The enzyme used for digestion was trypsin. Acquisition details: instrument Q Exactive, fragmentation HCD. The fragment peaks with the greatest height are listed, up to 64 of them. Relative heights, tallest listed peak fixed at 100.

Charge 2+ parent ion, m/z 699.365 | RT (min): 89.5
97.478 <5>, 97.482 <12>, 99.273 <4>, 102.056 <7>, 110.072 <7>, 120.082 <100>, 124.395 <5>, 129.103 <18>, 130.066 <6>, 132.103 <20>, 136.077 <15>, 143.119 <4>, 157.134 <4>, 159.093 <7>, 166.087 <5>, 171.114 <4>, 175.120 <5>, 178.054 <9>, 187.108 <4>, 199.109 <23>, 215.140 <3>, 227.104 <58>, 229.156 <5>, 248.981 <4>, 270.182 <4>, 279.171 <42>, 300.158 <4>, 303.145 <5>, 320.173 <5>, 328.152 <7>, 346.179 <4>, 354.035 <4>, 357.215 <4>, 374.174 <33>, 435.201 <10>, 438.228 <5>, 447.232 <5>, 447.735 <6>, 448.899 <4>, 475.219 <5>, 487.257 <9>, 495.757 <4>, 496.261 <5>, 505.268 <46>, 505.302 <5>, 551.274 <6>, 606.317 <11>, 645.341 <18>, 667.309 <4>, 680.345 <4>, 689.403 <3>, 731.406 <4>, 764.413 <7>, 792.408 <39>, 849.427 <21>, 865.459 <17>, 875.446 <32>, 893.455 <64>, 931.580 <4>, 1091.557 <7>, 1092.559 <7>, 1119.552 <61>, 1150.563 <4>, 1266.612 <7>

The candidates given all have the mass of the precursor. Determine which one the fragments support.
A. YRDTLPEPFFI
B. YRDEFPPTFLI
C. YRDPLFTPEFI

C fits best.

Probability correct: 99%
Explained peaks:
132.103  y1
279.171  y2
505.268  y4
606.317  y5
320.173  b2
435.201  b3
645.341  b5
792.408  b6
893.455  b7
447.232  b7 2+
495.757  b8 2+
1119.552  b9
1266.612  b10
487.257  y4-H2O
303.145  b2-NH3
875.446  b7-H2O
438.228  b7-H2O 2+
551.274  b9-H2O 2+
764.413  a6
865.459  a7
1091.557  a9
171.114  int. TP-CO
199.109  int. TP
227.104  int. PE
328.152  int. TPE
346.179  int. FTP
374.174  int. PEF
475.219  int. FTPE
102.056  Imm-E
120.082  Imm-F
136.077  Imm-Y
447.735  b7 2+ isotope
1092.559  a9 isotope